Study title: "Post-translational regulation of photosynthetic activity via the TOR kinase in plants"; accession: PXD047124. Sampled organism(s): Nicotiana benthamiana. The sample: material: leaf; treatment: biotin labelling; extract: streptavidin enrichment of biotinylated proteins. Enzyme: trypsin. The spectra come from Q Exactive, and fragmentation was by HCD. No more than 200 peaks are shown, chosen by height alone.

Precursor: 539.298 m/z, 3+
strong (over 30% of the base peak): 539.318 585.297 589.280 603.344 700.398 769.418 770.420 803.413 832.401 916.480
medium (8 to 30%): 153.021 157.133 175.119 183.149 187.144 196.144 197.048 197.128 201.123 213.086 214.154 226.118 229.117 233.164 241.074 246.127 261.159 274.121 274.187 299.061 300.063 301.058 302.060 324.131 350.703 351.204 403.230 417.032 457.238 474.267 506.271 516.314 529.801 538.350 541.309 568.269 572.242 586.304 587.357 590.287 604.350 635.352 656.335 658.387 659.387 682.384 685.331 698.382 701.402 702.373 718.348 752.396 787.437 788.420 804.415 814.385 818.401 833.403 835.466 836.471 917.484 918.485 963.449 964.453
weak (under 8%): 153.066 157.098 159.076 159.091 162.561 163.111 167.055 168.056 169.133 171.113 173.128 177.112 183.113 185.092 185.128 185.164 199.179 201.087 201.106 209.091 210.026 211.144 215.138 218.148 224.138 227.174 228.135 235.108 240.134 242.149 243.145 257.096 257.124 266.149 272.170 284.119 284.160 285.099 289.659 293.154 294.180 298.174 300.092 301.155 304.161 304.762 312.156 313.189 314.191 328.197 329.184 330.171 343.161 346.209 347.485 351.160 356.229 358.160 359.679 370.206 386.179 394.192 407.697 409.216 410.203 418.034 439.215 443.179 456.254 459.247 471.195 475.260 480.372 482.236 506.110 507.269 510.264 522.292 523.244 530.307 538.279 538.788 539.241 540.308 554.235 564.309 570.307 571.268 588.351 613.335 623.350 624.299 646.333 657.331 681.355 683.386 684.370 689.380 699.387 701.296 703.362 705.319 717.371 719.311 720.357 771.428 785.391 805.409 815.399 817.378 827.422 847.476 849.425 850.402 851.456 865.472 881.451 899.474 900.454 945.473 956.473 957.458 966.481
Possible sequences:
  IDRVGIDFPSIEVR, probability 99%
PTMs: none; Theoretical neutral mass: 1614.8730 Da; Explained intensity: 27%; Bond coverage: 9 of 13; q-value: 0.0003; Neutral mass: 1614.872 Da
Assigned peaks:
y1: 175.119
y2: 274.187
y3: 403.230
y4: 516.314
y5: 603.344
y6: 700.398
y6(2+): 350.703
b2: 229.117
b5: 541.309
b7: 769.418
b8: 916.480
y6-18: 682.384
y8-17: 945.473
b7-17: 752.396
a2: 201.123
int(PSI): 298.174
y6(2+) iso1: 351.204
y5 iso1: 604.350
y6-18 iso1: 683.386
y6 iso1: 701.402
b7 iso1: 770.420
b7 iso2: 771.428
b8 iso1: 917.484
b8 iso2: 918.485
Probably mixed in: NKLNDLEEALQQAK (3+, m/z 538.62): y2 218.148, b2 243.145, y3 346.209, b3 356.229, y4 474.267, b5 585.297, y6 658.387, b6 698.382, b7 827.422, b8 956.473